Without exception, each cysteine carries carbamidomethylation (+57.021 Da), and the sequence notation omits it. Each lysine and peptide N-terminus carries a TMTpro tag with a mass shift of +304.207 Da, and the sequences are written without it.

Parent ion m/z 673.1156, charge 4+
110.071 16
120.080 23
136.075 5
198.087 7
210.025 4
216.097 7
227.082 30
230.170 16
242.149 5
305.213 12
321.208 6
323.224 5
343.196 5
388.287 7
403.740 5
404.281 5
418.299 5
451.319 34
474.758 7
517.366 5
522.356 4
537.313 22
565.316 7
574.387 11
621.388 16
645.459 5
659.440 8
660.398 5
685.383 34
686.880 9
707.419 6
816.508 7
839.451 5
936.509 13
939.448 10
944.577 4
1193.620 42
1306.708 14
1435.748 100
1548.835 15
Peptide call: RTM[+15.9949]QNLEIELQSQLSM[+15.9949]K, 90%
PTMs: oxidation on M3 and oxidation on M16; Chemical formula: C101[13C]14H199N27[15N]4O37S2; Calculated mass: 2688.4436 Da; Precursor mass error: -3.8 ppm; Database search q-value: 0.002; Neutral mass: 2688.433 Da; Residues whose order the peaks leave open: R1-E7, Q11-L14, S15-M16
Matched peaks:
mz,ion
198.087,int. QS-H2O
216.097,int. QS
242.149,int. LQ
305.213,cleaved tag
343.196,y3^2
451.319,y1
621.388,y3-CH4SO
685.383,y3
1193.620,b7
1306.708,b8
1435.748,b9
1548.835,b10

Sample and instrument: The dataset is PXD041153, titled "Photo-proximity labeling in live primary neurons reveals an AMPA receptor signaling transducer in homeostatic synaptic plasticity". Material from Rattus norvegicus was analysed. Photo-proximity labeling with antibody-conjugated flavin photocatalysts was used in live primary rat neurons to biotinylate and recover proteins near the GluA1 subunit of AMPA receptors. Enriched proteins were quantified by TMT multiplexed proteomics to find interactors, leading to a calcium sensor involved in homeostatic plasticity. Sample details: material: primary neurons. Digestion was done with trypsin. Data acquired on Orbitrap Exploris 480. Processing: isotope clusters collapsed and converted to charge 1; other peaks left as measured.